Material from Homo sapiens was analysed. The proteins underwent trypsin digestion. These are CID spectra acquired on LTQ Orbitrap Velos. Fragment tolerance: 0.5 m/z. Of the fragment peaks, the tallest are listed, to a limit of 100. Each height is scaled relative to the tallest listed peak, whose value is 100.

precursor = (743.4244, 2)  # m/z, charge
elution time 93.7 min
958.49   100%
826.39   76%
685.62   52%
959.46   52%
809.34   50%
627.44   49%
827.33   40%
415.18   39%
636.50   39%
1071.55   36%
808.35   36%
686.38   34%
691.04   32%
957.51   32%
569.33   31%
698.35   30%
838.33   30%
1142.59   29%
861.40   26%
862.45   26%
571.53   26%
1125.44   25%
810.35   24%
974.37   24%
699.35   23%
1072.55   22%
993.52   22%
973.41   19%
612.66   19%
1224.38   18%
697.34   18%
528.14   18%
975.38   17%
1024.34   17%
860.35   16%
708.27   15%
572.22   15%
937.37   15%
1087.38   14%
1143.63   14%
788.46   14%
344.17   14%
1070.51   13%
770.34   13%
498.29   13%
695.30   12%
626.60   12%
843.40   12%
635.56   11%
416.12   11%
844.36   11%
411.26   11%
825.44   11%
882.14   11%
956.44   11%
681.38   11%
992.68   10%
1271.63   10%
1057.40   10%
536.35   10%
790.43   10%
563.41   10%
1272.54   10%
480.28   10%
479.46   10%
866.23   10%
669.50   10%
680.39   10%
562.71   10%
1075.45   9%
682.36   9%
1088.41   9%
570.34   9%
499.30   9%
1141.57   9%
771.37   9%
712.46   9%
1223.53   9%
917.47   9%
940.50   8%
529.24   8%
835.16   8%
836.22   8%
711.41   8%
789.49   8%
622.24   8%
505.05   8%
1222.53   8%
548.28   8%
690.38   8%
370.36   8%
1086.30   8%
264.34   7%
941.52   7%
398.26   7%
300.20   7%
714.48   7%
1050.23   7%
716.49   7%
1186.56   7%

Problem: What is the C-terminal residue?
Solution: That is lysine (K).

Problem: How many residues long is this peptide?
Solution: Its length is 13 residues.

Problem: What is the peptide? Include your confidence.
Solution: DVEALK[Label:2H(4)]QEASFLK[Label:2H(4)]
Match confidence: 99%

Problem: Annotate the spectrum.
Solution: 264.34 -> y2, 411.26 -> y3, 498.29 -> y4, 569.33 -> y5, 698.35 -> y6, 826.39 -> y7, 958.49 -> y8, 1071.55 -> y9, 536.35 -> y9^2, 1142.59 -> y10, 1271.63 -> y11, 636.50 -> y11^2, 344.17 -> b3, 415.18 -> b4, 528.14 -> b5, 788.46 -> b7, 917.47 -> b8, 1075.45 -> b10, 1222.53 -> b11, 809.34 -> y7-NH3, 940.50 -> y8-H2O, 770.34 -> b7-H2O, 1057.40 -> b10-H2O, 480.28 -> y4-H2O or y8^2, 416.12 -> b4 isotope, 529.24 -> b5 isotope, 570.34 -> y5 isotope, 789.49 -> b7 isotope, 810.35 -> y7-NH3 isotope, 827.33 -> y7 isotope, 959.46 -> y8 isotope, 1072.55 -> y9 isotope, 1143.63 -> y10 isotope, 1272.54 -> y11 isotope

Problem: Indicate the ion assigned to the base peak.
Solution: Ion: y8. m/z: 958.49. Corresponds to the last 8 residues (KQEASFLK), charge 1+.